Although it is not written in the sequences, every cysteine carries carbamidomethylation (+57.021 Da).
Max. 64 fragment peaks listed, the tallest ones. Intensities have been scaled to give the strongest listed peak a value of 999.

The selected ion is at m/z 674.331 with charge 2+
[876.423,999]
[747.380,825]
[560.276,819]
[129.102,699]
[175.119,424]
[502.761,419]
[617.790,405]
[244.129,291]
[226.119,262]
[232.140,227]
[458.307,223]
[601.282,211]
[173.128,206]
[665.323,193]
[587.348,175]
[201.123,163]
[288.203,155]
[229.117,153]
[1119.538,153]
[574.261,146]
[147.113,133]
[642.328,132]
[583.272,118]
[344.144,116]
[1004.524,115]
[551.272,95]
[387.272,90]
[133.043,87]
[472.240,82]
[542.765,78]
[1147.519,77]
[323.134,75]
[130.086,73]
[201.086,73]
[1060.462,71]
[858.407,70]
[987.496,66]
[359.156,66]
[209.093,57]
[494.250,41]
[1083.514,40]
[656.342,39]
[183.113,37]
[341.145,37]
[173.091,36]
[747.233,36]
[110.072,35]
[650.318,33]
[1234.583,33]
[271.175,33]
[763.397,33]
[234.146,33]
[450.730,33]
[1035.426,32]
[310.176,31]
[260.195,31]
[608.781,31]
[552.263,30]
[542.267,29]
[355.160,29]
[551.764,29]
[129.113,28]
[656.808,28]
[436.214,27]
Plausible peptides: {"LDDKECEAVIR": "confident"}
Modified residues: only the fixed ones; Molecular formula: C55H94N16O21S; Calculated mass: 1346.6500 Da; Matched intensity: 72%; Bonds covered: 10 of 10; Precursor neutral mass: 1346.647 Da
Marked peaks:
ion	m/z
immonium R	129.113
immonium C(cam)	133.043
internal EA-CO	173.091
y1	175.119
internal EA	201.086
a2	201.123
b2	229.117
internal DK	244.129
y2-NH3	271.175
y2	288.203
b3	344.144
internal DDK	359.156
y3	387.272
y4	458.307
b4	472.240
y8-NH3^2	494.250
y8^2	502.761
y9-H2O^2	551.272
y9-NH3^2	551.764
y9-NH3^2 iso1	552.263
y9^2	560.276
b5-H2O	583.272
y5	587.348
b5	601.282
y10-H2O^2	608.781
y10^2	617.790
prec-H2O^2	665.323
y6	747.380
y7-H2O	858.407
y7	876.423
y8-NH3	987.496
y8	1004.524
b9	1060.462
y9	1119.538
y10	1234.583

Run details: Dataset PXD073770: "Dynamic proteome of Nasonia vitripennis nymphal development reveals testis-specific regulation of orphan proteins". organism=Nasonia vitripennis. Cleaved with trypsin. Instrument of acquisition: Q Exactive HF.